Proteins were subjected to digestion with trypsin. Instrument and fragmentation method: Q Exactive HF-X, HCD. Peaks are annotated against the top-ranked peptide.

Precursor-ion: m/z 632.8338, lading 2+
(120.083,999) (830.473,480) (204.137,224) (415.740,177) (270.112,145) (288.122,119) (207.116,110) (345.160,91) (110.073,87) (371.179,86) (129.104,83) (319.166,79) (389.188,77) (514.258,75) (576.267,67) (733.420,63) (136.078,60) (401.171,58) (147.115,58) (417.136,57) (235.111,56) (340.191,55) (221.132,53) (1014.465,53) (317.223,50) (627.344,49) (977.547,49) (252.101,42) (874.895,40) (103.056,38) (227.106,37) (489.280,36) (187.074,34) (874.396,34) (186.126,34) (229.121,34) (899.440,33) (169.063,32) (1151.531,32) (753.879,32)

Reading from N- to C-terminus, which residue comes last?
K, that is, lysine.

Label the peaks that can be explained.
120.083 imm(F); 129.104 y1-H2O; 147.115 y1; 169.063 b2-H2O; 186.126 y2-H2O; 187.074 b2; 204.137 y2; 229.121 internal-DI; 270.112 b3-H2O; 288.122 b3; 317.223 y3; 401.171 internal-PTSD; 415.740 y8²⁺; 489.280 y9²⁺; 514.258 internal-PTSDI; 627.344 internal-PTSDII; 733.420 y7; 830.473 y8; 977.547 y9

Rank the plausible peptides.
EGTFPTSDIIGK
Confidence: 0.99

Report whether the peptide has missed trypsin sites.
No.

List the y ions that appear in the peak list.
y1, y2, y3, y7, y8 and y9.

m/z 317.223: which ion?
The signal at m/z 317.223 is annotated y3: the last 3 residues (IGK), charge 1+.